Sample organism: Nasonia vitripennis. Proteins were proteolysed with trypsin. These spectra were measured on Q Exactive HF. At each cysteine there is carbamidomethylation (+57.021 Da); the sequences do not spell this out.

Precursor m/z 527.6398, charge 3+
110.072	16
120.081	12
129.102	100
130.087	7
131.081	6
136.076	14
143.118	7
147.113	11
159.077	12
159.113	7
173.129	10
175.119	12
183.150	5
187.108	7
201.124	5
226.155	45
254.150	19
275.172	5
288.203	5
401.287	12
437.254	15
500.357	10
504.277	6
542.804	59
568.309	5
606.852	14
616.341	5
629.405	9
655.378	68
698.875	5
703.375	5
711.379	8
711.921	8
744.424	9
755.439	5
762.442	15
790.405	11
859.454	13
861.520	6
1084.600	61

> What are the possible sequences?
1) ASIPKPKDDEVLIR, 0.99

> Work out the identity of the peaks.
175.119 -> y1 | 288.203 -> y2 | 401.287 -> y3 | 500.357 -> y4 | 629.405 -> y5 | 744.424 -> y6 | 859.454 -> y7 | 1084.600 -> y9 | 542.804 -> y9^2 | 606.852 -> y10^2 | 655.378 -> y11^2 | 437.254 -> y11^3 | 711.921 -> y12^2 | 755.439 -> y13^2 | 159.077 -> b2 | 254.150 -> b3-H2O | 131.081 -> a2 | 173.129 -> internal SI-CO | 201.124 -> internal SI | 226.155 -> internal PK